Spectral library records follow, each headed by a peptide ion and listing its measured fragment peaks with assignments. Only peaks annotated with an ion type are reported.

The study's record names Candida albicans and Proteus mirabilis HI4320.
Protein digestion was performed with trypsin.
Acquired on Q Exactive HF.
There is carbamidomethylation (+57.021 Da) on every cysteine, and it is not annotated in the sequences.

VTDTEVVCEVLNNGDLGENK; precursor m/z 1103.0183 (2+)
129.102=44% y1-H2O
147.113=20% y1
171.149=15% int VV-CO
173.129=19% a2
183.113=23% b2-H2O
199.071=21% int TD-H2O
199.144=32% int VV
201.123=67% b2
217.081=52% int TD
229.118=32% int EV
231.097=60% int TE
244.129=16% y2-NH3
261.155=72% y2
290.080=20% int CE
298.139=32% b3-H2O
300.119=44% int TDT-H2O
312.155=21% int TEV-H2O
316.151=18% b3
318.128=28% int TDT
328.114=44% int DTE-H2O
330.165=65% int TEV
346.125=42% int DTE
372.187=19% y3-H2O
389.149=57% int VCE
399.185=38% b4-H2O
417.198=40% b4
429.232=20% int TEVV
445.192=33% int DTEV
447.170=40% int TDTE
488.214=29% int EVVC
518.244=29% a5
528.227=80% b5-H2O
546.239=100% b5
560.304=89% y5
627.297=52% b6-H2O
645.308=67% b6
675.331=20% y6
732.350=64% y7
829.370=17% y8-NH3
846.390=44% y8
943.416=23% y9-NH3
960.437=52% y9
1073.518=56% y10
1172.582=25% y11
1301.622=21% y12
1461.657=33% y13
1560.718=24% y14
1561.716=26% y14 13C
ID confidence: 0.99

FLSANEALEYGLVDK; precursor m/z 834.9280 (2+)
120.081=100% F immonium
129.102=8% y1-H2O
130.086=7% y1-NH3
131.081=4% int SA-CO
147.113=12% y1
159.076=4% int SA
186.087=4% int AN
187.108=7% int VD-CO
201.123=3% int LS
215.103=7% int VD
226.083=3% int NE-H2O
233.165=60% a2
243.134=2% int LE
244.093=9% int NE
261.160=18% b2
262.139=20% y2
273.119=4% int SAN
297.121=3% int ANE-H2O
314.171=4% int EAL
315.130=12% int ANE
330.181=13% b3-H2O
334.176=7% int YGL
348.193=7% b3
350.132=4% int EYG
361.208=14% y3
402.160=4% int SANE
433.245=3% int YGLV
463.221=6% int LEYG
474.293=6% y4
516.246=5% b5-NH3
531.315=20% y5
645.293=3% b6-NH3
694.378=23% y6
805.414=4% y7-H2O
823.419=12% y7
936.507=11% y8
1007.539=10% y9
1136.592=4% y10
1250.612=4% y11
1408.708=5% y13
ID confidence: 0.99

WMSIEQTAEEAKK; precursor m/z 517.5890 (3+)
129.102=100% y1-H2O
130.086=22% y1-NH3
147.113=29% y1
159.092=81% W immonium
275.207=20% y2
290.131=15% a2
346.244=19% y3
475.286=12% y4
586.323=10% y5-H2O
604.327=16% y5
675.363=26% y6
776.417=23% y7
ID confidence: 0.99

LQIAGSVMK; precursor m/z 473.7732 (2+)
129.102=70% y1-H2O
130.087=39% y1-NH3
147.113=67% y1
198.088=18% int AGS-H2O
214.155=18% a2
216.099=15% int AGS
225.123=39% b2-NH3
226.120=28% int GSV-H2O
242.150=100% b2
244.129=19% int GSV
278.154=72% y2
315.168=21% int AGSV
329.182=13% int IAGS
375.171=12% int GSVM
377.223=12% y3
464.255=15% y4
521.276=42% y5
592.315=53% y6
705.394=54% y7
816.431=17% y8-NH3
ID confidence: 0.99

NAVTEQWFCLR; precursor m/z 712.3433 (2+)
120.081=48% F immonium
158.093=93% a2
175.119=77% y1
186.088=100% b2
268.130=26% b3-NH3
285.155=38% b3
288.204=23% y2
448.234=34% y3
595.301=39% y4
781.380=45% y5
909.440=48% y6
1038.486=21% y7
1139.528=60% y8
1238.597=21% y9
ID confidence: 0.99